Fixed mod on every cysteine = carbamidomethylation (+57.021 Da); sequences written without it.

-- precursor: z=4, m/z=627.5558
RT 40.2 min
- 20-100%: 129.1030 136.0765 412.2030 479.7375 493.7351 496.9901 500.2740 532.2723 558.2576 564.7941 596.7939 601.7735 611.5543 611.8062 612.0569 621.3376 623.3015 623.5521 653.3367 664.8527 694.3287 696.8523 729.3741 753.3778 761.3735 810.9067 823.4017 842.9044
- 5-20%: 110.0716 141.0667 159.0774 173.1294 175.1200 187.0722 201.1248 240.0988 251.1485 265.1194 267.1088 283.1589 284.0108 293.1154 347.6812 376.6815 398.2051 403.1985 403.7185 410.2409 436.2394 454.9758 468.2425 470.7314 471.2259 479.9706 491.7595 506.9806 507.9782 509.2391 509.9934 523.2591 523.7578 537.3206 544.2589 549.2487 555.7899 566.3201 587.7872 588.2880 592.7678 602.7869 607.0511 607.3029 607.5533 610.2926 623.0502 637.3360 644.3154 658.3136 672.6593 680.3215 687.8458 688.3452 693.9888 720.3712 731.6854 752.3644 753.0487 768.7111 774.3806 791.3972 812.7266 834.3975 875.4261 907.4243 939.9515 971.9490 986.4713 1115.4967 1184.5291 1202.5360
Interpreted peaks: 175.1200 = y(1) +R, 403.7185 = y(6)++, 468.2425 = y(7)++ +E, 532.2723 = y(8)++ +Q, 596.7939 = y(9)++ +E, 653.3367 = y(10)++ +L, 696.8523 = y(11)++ +S, 761.3735 = y(12)++ +E, 842.9044 = y(13)++ +Y, 907.4243 = y(14)++ +E, 971.9490 = y(15)++ +E, 693.9888 = y(16)+++ +H, 731.6854 = y(17)+++ +L, 774.3806 = y(18)+++ +K, 812.7266 = y(19)+++ +D, 187.0722 = b(2) +AD, 283.1589 = b(5)++ +KLH, 347.6812 = b(6)++ +E, 823.4017 = b(7) +E, 412.2030 = b(7)++, 986.4713 = b(8) +Y, 493.7351 = b(8)++, 1115.4967 = b(9) +E, 558.2576 = b(9)++, 1202.5360 = b(10) +S, 601.7735 = b(10)++, 658.3136 = b(11)++ +L, 500.2740 = y(8)-CH4SO++, 523.7578 = y(8)-NH3++, 564.7941 = y(9)-CH4SO++, 587.7872 = y(9)-H2O++, 621.3376 = y(10)-CH4SO++, 664.8527 = y(11)-CH4SO++, 687.8458 = y(11)-H2O++, 688.3452 = y(11)-NH3++, 729.3741 = y(12)-CH4SO++, 752.3644 = y(12)-H2O++, 810.9067 = y(13)-CH4SO++, 834.3975 = y(13)-NH3++, 875.4261 = y(14)-CH4SO++, 939.9515 = y(15)-CH4SO++, 410.2409 = b(4)-H2O, 403.1985 = b(7)-H2O++, 549.2487 = b(9)-H2O++, 1184.5291 = b(10)-H2O, 592.7678 = b(10)-H2O++, 159.0774 = a(2), 611.5543 = prec-CH4SO++++, 623.0502 = prec-H2O++++, 623.3015 = prec-NH3++++, 173.1294 = int. SL-CO, 201.1248 = int. SL, 265.1194 = int. EY-CO, 267.1088 = int. HE, 293.1154 = int. EY, 509.2391 = int. LHEE, 110.0716 = imm(H), 136.0765 = imm(Y), 588.2880 = y(9)-H2O++ iso1, 611.8062 = prec-CH4SO++++ iso1, 612.0569 = prec-CH4SO++++ iso2, 623.5521 = prec-NH3++++ iso1, 694.3287 = y(16)+++ iso1
Match: ADKLHEEYESLEQENTM(ox)LRR, probability 99%
Modifications: oxidation on M17
Calculated mass: 2506.1758 Da
Organism: Homo sapiens
Measured neutral mass: 2506.194 Da
Order taken from the database: N15-R19

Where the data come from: The material is from Homo sapiens. Cleaved with trypsin. The spectra were recorded with HCD fragmentation.